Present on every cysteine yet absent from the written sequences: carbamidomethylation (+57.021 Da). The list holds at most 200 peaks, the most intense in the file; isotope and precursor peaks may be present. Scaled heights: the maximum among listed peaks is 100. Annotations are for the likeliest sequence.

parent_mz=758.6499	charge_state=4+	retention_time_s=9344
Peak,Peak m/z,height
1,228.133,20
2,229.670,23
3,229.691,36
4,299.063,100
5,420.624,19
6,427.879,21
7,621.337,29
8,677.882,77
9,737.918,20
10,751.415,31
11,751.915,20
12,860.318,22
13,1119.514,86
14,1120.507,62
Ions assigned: int IN 228.133; b11++ 621.337; b12++ 677.882; b13++ 751.415; b13++ 13C 751.915; y10 1119.514; y10 13C 1120.507
Match: EHGVRPINPLQLFINALPGTCNNTDLK [60%]
Precursor neutral mass: 3030.570 Da

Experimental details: The sample was taken from Caenorhabditis elegans. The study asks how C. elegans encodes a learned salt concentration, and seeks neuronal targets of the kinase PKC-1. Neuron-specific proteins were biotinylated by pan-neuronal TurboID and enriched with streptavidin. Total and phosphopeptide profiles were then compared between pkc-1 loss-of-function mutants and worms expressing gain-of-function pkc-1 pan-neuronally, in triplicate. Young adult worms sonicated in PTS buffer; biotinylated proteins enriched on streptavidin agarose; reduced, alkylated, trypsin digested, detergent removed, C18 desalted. Sample conditions: material: whole animals, neuronal proteins labelled by TurboID; genotype: pkc-1(nj3) loss of function; pan-neuronal TurboID; time: young adult; extract: streptavidin-enriched proteins, total peptides. The proteins underwent trypsin digestion. Data were collected with HCD fragmentation on Q Exactive HF.